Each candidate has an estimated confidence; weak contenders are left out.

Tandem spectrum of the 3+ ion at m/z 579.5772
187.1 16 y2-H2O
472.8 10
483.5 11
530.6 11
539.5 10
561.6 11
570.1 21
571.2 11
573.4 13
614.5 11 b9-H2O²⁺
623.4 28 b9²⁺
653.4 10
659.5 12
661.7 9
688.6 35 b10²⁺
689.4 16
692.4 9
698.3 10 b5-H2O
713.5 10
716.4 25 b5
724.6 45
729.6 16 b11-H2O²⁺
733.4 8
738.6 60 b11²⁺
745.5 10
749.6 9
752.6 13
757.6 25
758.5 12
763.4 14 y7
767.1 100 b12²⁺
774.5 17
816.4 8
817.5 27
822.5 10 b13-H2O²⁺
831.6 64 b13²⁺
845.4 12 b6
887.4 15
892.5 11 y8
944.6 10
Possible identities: {"EREWDEEDRMVGEG": 0.99}
PTMs: none
Monoisotopic mass: 1735.7108 Da
Bonds covered: 8 of 13
Measured neutral mass: 1735.710 Da
Order not fixed by the main ion series: E1-D5, D8-R9

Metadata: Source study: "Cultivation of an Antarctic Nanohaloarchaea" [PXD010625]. Proteins were digested with trypsin. Instrument used: Orbitrap Fusion Lumos. Expect fragment mass errors of up to 0.5 m/z.